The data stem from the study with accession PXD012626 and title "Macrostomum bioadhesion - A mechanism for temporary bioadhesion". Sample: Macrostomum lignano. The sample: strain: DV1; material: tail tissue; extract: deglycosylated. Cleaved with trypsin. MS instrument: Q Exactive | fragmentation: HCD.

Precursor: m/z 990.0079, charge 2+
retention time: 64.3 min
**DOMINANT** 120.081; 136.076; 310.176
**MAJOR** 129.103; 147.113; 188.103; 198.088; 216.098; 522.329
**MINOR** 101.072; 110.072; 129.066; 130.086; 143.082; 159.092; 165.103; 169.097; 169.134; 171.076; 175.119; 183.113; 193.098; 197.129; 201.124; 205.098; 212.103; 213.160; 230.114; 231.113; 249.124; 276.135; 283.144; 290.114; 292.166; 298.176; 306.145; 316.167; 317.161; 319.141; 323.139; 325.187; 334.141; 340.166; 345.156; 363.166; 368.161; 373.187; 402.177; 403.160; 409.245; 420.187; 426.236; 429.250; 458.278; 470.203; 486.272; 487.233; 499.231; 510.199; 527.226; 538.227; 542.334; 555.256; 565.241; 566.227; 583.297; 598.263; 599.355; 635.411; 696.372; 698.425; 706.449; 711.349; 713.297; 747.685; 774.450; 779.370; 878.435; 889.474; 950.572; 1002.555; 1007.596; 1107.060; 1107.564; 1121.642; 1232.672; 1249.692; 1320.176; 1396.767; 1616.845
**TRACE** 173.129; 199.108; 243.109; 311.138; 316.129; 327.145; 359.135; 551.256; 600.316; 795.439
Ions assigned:
mz,ion
147.113,y1+ +K
310.176,y2+ +Y
409.245,y3+ +V
522.329,y4+ +L
635.411,y5+ +I
706.449,y6+ +A
950.572,y8+ +PF
1007.596,y9+ +G
1121.642,y10+ +N
1249.692,y11+ +Q
1396.767,y12+ +F
1616.845,y14+ +GY
216.098,b2+ +NT
363.166,b3+ +F
420.187,b4+ +G
129.103,y1-H2O+
130.086,y1-NH3+
292.166,y2-H2O+
1232.672,y11-NH3+
198.088,b2-H2O+
345.156,b3-H2O+
402.177,b4-H2O+
403.160,b4-NH3+
565.241,b5-H2O+
566.227,b5-NH3+
713.297,b6-NH3+
188.103,a2+
205.098,internal-FG
213.160,internal-LV
231.113,internal-TF-H2O
243.109,internal-QN
249.124,internal-TF
276.135,internal-FQ
283.144,internal-YF-CO
306.145,internal-TFG
311.138,internal-YF
316.167,internal-PFA
368.161,internal-FGY
373.187,internal-GPFA
429.250,internal-PFAI
542.334,internal-PFAIL
101.072,immonium Q
120.081,immonium F
136.076,immonium Y
Assignment: NTFGYFQNGPFAILVYK
Assignment confidence: 99%
Lower-ranked matches: n/a
Formula: C97H135N21O24
Theoretical neutral mass: 1977.9989 Da
Error: +1.2 ppm
Share of listed intensity explained: 66%
Bond coverage: 14 of 16
Precursor neutral mass: 1978.001 Da